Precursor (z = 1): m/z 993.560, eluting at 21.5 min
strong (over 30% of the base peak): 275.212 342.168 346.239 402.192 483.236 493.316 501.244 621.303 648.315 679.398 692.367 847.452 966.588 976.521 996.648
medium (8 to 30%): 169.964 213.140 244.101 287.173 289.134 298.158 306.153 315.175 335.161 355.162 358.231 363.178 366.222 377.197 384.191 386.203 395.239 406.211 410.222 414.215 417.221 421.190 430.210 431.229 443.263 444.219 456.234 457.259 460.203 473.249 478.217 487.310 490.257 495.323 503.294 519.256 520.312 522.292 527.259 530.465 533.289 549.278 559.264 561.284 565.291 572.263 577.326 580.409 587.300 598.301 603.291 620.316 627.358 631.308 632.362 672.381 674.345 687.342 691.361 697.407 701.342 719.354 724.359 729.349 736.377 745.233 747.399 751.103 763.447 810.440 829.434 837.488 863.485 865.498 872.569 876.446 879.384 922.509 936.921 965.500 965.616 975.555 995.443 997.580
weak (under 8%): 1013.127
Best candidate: ASGVWFAKK
Estimated confidence: almost certain
Modified residues: none | Formula: C48H72N12O11 | Monoisotopic mass: 992.5444 Da | Intensity explained: 38% | Backbone bonds with an ion: 6 of 8 | From protein: Carboxypeptidase A1 (CPA1, P15085) | Protein positions: 187-195 | Protein's organism: Homo sapiens | Neutral mass: 992.553 Da
Fragment annotation: 275.212 y2, 287.173 a4, 315.175 b4, 346.239 y3, 430.210 int. SGVW, 473.249 a5, 483.236 b5-18, 493.316 y4, 501.244 b5, 533.289 int. WFAK, 620.316 a6, 648.315 b6, 679.398 y5, 691.361 a7, 701.342 b7-18, 719.354 b7, 829.434 b8-18, 847.452 b8, 922.509 y8, 975.555 precursor-18, 976.521 precursor-17

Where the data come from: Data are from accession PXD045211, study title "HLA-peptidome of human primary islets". The origin of the sample is Homo sapiens. The sample: material: pancreatic islets; clinical group: non-diabetic donor; treatment: none (untreated); extract: HLA class I-bound peptides (W6/32 immunoprecipitation). The peptides under study were measured in the absence of a protease digestion step. The instrument was timsTOF SCP.